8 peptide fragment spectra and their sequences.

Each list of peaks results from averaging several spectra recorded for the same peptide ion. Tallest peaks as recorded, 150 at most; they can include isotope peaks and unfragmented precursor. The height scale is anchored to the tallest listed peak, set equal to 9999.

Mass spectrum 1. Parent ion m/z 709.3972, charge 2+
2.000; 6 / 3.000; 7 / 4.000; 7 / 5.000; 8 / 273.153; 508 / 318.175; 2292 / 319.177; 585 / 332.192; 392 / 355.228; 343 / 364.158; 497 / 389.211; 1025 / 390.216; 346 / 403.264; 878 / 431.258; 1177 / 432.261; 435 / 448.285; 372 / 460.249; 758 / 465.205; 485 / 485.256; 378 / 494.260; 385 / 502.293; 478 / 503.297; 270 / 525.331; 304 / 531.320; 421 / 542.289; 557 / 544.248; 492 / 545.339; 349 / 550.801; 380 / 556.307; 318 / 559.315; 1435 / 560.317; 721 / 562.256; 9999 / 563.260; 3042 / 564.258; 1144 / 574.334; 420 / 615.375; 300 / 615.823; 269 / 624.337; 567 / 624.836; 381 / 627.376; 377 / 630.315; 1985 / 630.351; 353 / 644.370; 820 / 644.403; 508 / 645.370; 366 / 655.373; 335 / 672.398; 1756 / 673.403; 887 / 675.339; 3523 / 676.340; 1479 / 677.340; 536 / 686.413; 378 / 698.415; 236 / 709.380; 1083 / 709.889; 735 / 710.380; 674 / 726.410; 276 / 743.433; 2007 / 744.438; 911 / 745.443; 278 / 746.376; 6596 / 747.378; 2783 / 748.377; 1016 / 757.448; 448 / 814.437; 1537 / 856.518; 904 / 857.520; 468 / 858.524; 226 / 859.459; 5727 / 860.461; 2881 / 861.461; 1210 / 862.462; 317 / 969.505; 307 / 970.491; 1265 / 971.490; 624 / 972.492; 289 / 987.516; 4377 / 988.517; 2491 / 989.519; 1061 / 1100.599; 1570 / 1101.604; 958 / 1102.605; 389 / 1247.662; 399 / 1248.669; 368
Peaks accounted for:
  364.16 y3
  465.21 y4
  562.26 y5
  675.34 y6
  746.38 y7
  859.46 y8
  987.52 y9
  494.26 y9++
  1100.60 y10
  550.80 y10++
  1247.66 y11
  624.34 y11++
  318.18 b3
  431.26 b4
  559.32 b5
  672.40 b6
  743.43 b7
  856.52 b8
  544.25 y5-H2O
  969.51 y9-H2O
  970.49 y9-NH3
  485.26 y9-H2O++
  615.82 y11-NH3++
  542.29 b5-NH3
  655.37 b6-NH3
  726.41 b7-NH3
  403.26 a4
  531.32 a5
  644.40 a6
  709.38 prec++
  332.19 int(AFL)
  355.23 int(LQL)
  389.21 int(FLQ)
  460.25 int(AFLQ)
  502.29 int(FLQL)
  319.18 b3 13C
  390.22 int(FLQ) 13C
  432.26 b4 13C
  503.30 int(FLQL) 13C
  560.32 b5 13C
  563.26 y5 13C
  564.26 y5 13C2
  624.84 y11++ 13C
  673.40 b6 13C
  676.34 y6 13C
  677.34 y6 13C2
  709.89 prec++ 13C
  710.38 prec++ 13C2
  744.44 b7 13C
  745.44 b7 13C2
  747.38 y7 13C
  748.38 y7 13C2
  857.52 b8 13C
  858.52 b8 13C2
  860.46 y8 13C
  861.46 y8 13C2
  862.46 y8 13C3
  971.49 y9-NH3 13C
  972.49 y9-NH3 13C2
  988.52 y9 13C
  989.52 y9 13C2
  1101.60 y10 13C
  1102.61 y10 13C2
  1248.67 y11 13C
Best match: VAFLQLAIPTGC(cam)K
Confidence in the match: very high
Explained intensity: 90%
Stretches of unproven order: V1-A2, G11-K13

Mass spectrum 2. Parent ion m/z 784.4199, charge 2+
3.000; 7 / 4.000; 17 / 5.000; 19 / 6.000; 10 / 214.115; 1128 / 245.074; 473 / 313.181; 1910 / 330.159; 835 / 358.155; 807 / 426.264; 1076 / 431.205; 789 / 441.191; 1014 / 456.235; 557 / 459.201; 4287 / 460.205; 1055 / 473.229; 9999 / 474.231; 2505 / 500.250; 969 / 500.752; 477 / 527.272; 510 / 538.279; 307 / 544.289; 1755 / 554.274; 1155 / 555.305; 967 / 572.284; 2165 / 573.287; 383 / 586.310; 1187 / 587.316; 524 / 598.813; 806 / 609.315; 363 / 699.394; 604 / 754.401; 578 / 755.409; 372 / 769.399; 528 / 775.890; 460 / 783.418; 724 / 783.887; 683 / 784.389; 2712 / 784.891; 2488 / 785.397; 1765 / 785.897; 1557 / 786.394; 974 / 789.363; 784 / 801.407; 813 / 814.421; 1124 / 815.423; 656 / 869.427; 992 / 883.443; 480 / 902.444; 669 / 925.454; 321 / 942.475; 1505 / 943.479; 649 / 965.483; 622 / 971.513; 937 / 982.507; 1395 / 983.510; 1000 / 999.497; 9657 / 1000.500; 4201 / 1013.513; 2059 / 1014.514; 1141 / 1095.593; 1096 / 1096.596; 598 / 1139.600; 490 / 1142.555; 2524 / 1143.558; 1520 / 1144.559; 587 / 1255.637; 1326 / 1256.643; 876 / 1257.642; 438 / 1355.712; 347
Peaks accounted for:
  473.23 y4
  586.31 y5
  699.39 y6
  814.42 y7
  942.48 y8
  1013.51 y9
  1142.56 y10
  1255.64 y11
  214.12 b2
  313.18 b3
  426.26 b4
  555.31 b5
  754.40 b7
  869.43 b8
  982.51 b9
  1095.59 b10
  925.45 y8-NH3
  538.28 b5-NH3
  609.32 b6-NH3
  965.48 b9-NH3
  775.89 prec-NH3++
  456.24 int(NVIE)
  474.23 y4 13C
  587.32 y5 13C
  755.41 b7 13C
  815.42 y7 13C
  943.48 y8 13C
  983.51 b9 13C
  1014.51 y9 13C
  1096.60 b10 13C
  1143.56 y10 13C
  1144.56 y10 13C2
  1256.64 y11 13C
  1257.64 y11 13C2
Best match: VNVIEAQDLIPNDK
Confidence in the match: very high
Explained intensity: 48%
Stretches of unproven order: V1-N2, P11-K14

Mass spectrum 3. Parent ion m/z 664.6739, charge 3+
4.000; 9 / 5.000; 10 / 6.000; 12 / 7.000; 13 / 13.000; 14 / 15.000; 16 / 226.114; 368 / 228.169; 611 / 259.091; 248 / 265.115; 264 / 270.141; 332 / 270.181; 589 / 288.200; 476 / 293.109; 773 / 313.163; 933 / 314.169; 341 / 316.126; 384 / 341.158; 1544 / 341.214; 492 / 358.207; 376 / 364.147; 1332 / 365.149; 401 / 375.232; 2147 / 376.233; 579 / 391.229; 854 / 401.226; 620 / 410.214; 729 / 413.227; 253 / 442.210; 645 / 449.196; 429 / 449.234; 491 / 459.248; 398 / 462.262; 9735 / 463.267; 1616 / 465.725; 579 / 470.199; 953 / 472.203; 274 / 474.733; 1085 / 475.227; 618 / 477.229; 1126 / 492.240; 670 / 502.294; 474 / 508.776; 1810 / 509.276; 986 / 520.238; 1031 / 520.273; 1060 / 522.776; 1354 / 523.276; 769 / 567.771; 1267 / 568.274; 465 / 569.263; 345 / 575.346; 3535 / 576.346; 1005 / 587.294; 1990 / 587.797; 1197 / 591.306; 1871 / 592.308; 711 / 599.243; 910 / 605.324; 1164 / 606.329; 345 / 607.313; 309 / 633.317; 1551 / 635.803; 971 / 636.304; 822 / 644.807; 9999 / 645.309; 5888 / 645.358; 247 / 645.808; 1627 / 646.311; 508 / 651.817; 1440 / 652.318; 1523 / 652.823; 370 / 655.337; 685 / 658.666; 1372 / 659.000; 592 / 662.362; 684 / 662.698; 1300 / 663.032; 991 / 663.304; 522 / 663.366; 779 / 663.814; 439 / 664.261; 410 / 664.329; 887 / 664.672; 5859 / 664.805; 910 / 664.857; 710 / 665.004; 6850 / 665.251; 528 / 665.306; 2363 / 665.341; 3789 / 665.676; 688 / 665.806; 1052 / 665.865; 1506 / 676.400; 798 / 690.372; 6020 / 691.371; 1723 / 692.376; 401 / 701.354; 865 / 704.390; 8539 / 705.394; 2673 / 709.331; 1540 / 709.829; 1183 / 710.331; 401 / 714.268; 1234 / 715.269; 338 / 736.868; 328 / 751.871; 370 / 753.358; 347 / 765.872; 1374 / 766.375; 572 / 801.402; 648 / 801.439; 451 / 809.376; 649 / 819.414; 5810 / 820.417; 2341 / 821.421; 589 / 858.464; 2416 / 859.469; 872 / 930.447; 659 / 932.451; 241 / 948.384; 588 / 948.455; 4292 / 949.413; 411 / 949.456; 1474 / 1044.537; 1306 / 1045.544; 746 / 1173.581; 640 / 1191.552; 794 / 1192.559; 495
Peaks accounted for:
  288.20 y2
  375.23 y3
  462.26 y4
  575.35 y5
  690.37 y6
  819.41 y7
  410.21 y7++
  948.46 y8
  474.73 y8++
  567.77 y9++
  1191.55 y10
  644.81 y11++
  701.35 y12++
  736.87 y13++
  228.17 b2
  391.23 b3
  520.27 b4
  591.31 b5
  704.39 b6
  801.44 b7
  401.23 b7++
  858.46 b8
  1044.54 b9
  522.78 b9++
  1173.58 b10
  587.29 b10++
  651.82 b11++
  709.33 b12++
  765.87 b13++
  809.38 b14++
  358.21 y3-NH3
  930.45 y8-H2O
  465.73 y8-H2O++
  635.80 y11-H2O++
  676.40 a6
  658.67 prec-H2O+++
  664.67 prec+++
  259.09 int(EE)
  265.12 int(YE-CO)
  293.11 int(YE)
  314.17 int(EAL)
  316.13 int(WE)
  341.16 int(PGW)
  364.15 int(YEA)
  470.20 int(PGWE)
  477.23 int(YEAL)
  492.24 int(KYEA)
  599.24 int(PGWEE)
  714.27 int(PGWEED)
  365.15 int(YEA) 13C
  376.23 y3 13C
  463.27 y4 13C
  475.23 y8++ 13C
  523.28 b9++ 13C
  568.27 y9++ 13C
  576.35 y5 13C
  587.80 b10++ 13C
  592.31 b5 13C
  636.30 y11-H2O++ 13C
  645.31 y11++ 13C
  645.81 y11++ 13C2
  646.31 y11++ 13C3
  652.32 b11++ 13C
  652.82 b11++ 13C2
  659.00 prec-H2O+++ 13C
  665.00 prec+++ 13C
  665.34 prec+++ 13C2
  665.68 prec+++ 13C3
  691.37 y6 13C
  692.38 y6 13C2
  705.39 b6 13C
  709.83 b12++ 13C
  710.33 b12++ 13C2
  715.27 int(PGWEED) 13C
  766.38 b13++ 13C
  820.42 y7 13C
  821.42 y7 13C2
  859.47 b8 13C
  949.46 y8 13C
  1045.54 b9 13C
  1192.56 y10 13C
Best match: VKYEALPGWEEDISSIR
Confidence in the match: very high
Explained intensity: 82%
Stretches of unproven order: V1-K2, I16-R17

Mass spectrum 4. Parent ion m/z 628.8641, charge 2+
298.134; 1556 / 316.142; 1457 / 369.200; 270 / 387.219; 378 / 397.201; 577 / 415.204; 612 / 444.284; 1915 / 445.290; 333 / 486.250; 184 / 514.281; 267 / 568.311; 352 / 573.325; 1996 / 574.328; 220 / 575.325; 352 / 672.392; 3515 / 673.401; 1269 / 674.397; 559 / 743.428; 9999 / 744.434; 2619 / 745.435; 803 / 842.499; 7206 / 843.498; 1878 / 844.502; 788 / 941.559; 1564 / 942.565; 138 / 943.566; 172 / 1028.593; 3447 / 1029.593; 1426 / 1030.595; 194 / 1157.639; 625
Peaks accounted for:
  444.28 y4
  573.33 y5
  672.39 y6
  743.43 y7
  842.50 y8
  941.56 y9
  1028.59 y10
  1157.64 y11
  316.14 b3
  415.20 b4
  514.28 b5
  298.13 b3-H2O
  397.20 b4-H2O
  387.22 a4
  445.29 y4 13C
  574.33 y5 13C
  673.40 y6 13C
  674.40 y6 13C2
  744.43 y7 13C
  745.44 y7 13C2
  843.50 y8 13C
  844.50 y8 13C2
  942.57 y9 13C
  1029.59 y10 13C
  1030.60 y10 13C2
Best match: VESVVAVEGVIR
Confidence in the match: very high
Explained intensity: 97%
Stretches of unproven order: G9-R12

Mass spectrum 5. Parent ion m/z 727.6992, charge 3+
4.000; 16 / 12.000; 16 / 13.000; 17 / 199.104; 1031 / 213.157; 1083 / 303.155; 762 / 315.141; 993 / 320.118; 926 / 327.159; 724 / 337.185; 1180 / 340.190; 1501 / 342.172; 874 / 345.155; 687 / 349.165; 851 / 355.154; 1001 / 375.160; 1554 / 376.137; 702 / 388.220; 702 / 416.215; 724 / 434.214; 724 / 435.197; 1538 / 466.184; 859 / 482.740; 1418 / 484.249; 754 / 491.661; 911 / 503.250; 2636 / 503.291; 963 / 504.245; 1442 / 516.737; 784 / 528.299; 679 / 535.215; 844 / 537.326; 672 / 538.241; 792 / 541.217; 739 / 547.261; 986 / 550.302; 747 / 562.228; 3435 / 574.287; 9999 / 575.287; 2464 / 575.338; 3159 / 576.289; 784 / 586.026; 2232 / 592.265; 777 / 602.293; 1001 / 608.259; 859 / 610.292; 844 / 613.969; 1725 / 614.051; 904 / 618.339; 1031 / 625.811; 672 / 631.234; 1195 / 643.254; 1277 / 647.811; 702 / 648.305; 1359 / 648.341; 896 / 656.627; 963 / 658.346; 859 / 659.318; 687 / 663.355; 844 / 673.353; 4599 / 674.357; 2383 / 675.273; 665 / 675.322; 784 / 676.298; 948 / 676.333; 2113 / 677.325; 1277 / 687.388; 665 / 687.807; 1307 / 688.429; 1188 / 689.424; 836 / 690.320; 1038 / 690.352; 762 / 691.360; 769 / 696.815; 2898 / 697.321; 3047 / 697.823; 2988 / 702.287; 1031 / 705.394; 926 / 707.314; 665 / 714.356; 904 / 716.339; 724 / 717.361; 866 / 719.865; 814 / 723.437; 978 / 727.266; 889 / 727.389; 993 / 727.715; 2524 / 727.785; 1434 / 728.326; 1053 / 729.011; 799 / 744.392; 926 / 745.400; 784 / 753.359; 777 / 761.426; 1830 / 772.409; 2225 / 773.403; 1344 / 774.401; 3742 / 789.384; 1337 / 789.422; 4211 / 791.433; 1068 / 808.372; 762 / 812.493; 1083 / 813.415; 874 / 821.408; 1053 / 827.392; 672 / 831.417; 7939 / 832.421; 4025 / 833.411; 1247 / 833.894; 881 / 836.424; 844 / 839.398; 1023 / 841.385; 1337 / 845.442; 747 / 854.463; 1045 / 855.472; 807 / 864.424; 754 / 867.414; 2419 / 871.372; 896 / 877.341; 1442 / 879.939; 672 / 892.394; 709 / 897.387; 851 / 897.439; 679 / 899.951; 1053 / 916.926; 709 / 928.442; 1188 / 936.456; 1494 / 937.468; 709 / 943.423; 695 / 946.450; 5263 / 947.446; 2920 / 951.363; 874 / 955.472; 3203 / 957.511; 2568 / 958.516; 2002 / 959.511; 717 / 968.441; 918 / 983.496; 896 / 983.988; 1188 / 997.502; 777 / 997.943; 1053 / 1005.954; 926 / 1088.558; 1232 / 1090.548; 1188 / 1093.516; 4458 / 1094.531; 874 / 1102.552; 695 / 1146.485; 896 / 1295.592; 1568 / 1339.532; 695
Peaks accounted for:
  388.22 y3
  503.25 y4
  574.29 y5
  673.35 y6
  337.19 y6++
  774.40 y7
  831.42 y8
  416.22 y8++
  946.45 y9
  1093.52 y10
  547.26 y10++
  1295.59 y12
  648.31 y12++
  696.82 y13++
  753.36 y14++
  676.33 b6
  789.42 b7
  957.51 b9
  1088.56 b10
  813.42 y8-H2O
  928.44 y9-H2O
  659.32 b6-NH3
  772.41 b7-NH3
  648.34 a6
  761.43 a7
  320.12 int(FDG)
  562.23 int(PAMFD)
  504.25 y4 13C
  575.29 y5 13C
  576.29 y5 13C2
  674.36 y6 13C
  677.33 b6 13C
  697.32 y13++ 13C
  697.82 y13++ 13C2
  773.40 b7-NH3 13C
  832.42 y8 13C
  833.41 y8 13C2
  947.45 y9 13C
  958.52 b9 13C
  959.51 b9 13C2
  1094.53 y10 13C
Best match: VGMLFQLPAMFDGTVADNVR
Confidence in the match: very high
Explained intensity: 48%
Stretches of unproven order: V1-Q6, N18-R20

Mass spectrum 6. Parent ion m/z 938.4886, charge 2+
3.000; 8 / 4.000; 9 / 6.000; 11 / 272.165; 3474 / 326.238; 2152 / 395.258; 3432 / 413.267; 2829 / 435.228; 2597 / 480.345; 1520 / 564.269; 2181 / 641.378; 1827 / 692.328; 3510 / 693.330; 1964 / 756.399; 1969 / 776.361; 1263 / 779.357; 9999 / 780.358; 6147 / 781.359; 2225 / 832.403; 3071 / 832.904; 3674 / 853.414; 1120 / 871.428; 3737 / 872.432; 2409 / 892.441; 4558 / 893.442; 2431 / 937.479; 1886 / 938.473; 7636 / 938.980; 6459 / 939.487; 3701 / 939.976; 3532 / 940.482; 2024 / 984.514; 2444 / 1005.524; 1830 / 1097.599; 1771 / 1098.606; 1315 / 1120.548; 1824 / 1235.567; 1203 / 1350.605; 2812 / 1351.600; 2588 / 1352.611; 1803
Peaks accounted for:
  272.17 y2
  435.23 y3
  564.27 y4
  692.33 y5
  779.36 y6
  892.44 y7
  1005.52 y8
  1120.55 y9
  1235.57 y10
  1350.61 y11
  832.40 y14++
  326.24 b3
  413.27 b4
  641.38 b6
  756.40 b7
  871.43 b8
  984.51 b9
  1097.60 b10
  395.26 b4-H2O
  853.41 b8-H2O
  938.47 prec++
  693.33 y5 13C
  780.36 y6 13C
  781.36 y6 13C2
  832.90 y14++ 13C
  872.43 b8 13C
  893.44 y7 13C
  938.98 prec++ 13C
  939.49 prec++ 13C2
  939.98 prec++ 13C3
  1098.61 b10 13C
  1351.60 y11 13C
  1352.61 y11 13C2
Best match: VLISLDDDLLSQEYPR
Confidence in the match: very high
Explained intensity: 94%
Stretches of unproven order: V1-L2, P15-R16

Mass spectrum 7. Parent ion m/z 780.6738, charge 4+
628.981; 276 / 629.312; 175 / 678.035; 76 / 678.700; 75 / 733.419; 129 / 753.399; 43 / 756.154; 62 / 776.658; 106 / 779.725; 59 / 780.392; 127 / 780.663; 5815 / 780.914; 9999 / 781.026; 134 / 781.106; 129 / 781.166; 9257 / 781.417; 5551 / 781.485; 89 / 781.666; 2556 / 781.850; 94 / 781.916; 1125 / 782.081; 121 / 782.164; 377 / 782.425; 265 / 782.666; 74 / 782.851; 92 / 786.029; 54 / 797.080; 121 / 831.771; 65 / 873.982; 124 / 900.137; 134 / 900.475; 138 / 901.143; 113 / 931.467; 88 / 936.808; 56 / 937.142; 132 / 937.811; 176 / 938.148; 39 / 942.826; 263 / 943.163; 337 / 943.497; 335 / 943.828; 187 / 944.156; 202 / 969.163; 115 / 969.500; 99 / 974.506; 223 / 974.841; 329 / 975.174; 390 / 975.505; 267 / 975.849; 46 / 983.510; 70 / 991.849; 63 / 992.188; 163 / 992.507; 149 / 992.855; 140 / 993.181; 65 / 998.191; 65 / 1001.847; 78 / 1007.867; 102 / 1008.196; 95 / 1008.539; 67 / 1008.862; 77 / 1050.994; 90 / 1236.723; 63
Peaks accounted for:
  733.42 y6
  628.98 y15+++
  831.77 y20+++
  936.81 y23+++
  974.51 y24+++
  873.98 b15++
  678.04 b17+++
  753.40 b19+++
  900.14 b23+++
  942.83 b24+++
  991.85 b25+++
  780.66 prec++++
  629.31 y15+++ 13C
  780.91 prec++++ 13C
  781.17 prec++++ 13C2
  781.42 prec++++ 13C3
  900.48 b23+++ 13C
  937.14 y23+++ 13C
  943.16 b24+++ 13C
  943.50 b24+++ 13C2
  943.83 b24+++ 13C3
  974.84 y24+++ 13C
  975.17 y24+++ 13C2
  975.51 y24+++ 13C3
  992.19 b25+++ 13C
  992.51 b25+++ 13C2
  992.86 b25+++ 13C3
Best match: VVLSLDLLRPEERPEERPEEPTLQFK
Confidence in the match: high
Explained intensity: 83%
Stretches of unproven order: S4-D6, L7-E11, E12-E15, E16-R17, P18-E19, P21-L23

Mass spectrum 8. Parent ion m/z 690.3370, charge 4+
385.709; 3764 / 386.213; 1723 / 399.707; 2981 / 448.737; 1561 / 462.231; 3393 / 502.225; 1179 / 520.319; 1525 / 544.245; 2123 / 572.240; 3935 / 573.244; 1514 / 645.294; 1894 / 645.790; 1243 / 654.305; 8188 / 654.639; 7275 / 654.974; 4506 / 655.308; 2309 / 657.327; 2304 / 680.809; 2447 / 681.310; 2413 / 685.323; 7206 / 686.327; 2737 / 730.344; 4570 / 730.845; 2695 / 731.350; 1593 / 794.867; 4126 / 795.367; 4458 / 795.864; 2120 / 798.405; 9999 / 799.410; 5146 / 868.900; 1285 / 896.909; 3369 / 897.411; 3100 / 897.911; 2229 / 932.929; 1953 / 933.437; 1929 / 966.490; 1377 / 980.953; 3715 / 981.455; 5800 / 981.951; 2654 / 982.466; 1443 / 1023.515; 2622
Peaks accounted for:
  462.23 y3
  645.29 y11++
  680.81 y12++
  730.34 y13++
  794.87 y14++
  896.91 y16++
  980.95 y18++
  654.31 y18+++
  572.24 b5
  685.32 b6
  798.41 b7
  399.71 b7++
  966.49 b9
  1023.52 b10
  544.25 a5
  657.33 a6
  502.23 int(PAGFE)
  573.24 b5 13C
  645.79 y11++ 13C
  654.64 y18+++ 13C
  654.97 y18+++ 13C2
  655.31 y18+++ 13C3
  681.31 y12++ 13C
  686.33 b6 13C
  730.85 y13++ 13C
  731.35 y13++ 13C2
  795.37 y14++ 13C
  795.86 y14++ 13C2
  799.41 b7 13C
  897.41 y16++ 13C
  897.91 y16++ 13C2
  981.46 y18++ 13C
  981.95 y18++ 13C2
  982.47 y18++ 13C3
Best match: YDVGHLIPAGFEVAAHGNDYAVWEK
Confidence in the match: high
Explained intensity: 90%
Stretches of unproven order: Y1-H5, P8-A9, A15-V22, W23-K25

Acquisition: Derived from Zea mays. Precursors were fragmented using CID.